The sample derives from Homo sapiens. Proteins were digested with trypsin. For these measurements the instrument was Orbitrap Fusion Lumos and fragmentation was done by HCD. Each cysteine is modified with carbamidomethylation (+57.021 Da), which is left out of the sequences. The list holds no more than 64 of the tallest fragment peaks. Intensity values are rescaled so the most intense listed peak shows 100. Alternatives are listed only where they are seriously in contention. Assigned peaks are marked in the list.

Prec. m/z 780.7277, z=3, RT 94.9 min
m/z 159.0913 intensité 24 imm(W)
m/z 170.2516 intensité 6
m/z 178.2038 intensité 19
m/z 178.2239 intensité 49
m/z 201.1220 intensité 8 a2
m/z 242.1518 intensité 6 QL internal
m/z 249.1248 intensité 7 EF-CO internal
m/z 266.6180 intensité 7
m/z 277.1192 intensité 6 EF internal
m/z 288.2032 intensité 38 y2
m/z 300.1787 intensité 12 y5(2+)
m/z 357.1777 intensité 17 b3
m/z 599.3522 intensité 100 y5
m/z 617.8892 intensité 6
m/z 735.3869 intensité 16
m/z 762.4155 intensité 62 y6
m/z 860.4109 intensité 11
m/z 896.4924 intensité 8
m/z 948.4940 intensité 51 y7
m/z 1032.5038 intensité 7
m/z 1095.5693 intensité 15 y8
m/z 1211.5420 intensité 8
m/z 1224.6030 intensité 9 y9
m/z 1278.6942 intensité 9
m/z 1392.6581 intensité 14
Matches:
- LDQLK[+114.0429]QEFEFWYPVDLR: probable, 90%
Modifications: a diglycine remnant of ubiquitin on K5; Formula: C110H158N26O31; Calculated mass: 2339.1586 Da; Bonds covered: 7 of 16; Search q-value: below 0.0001; Protein: Leucine--tRNA ligase, cytoplasmic (LARS1, Q9P2J5); Taxon: Homo sapiens; Measured neutral mass: 2339.161 Da; Residues the ladder does not order: L1-Q3, L4-F8, P13-D15, L16-R17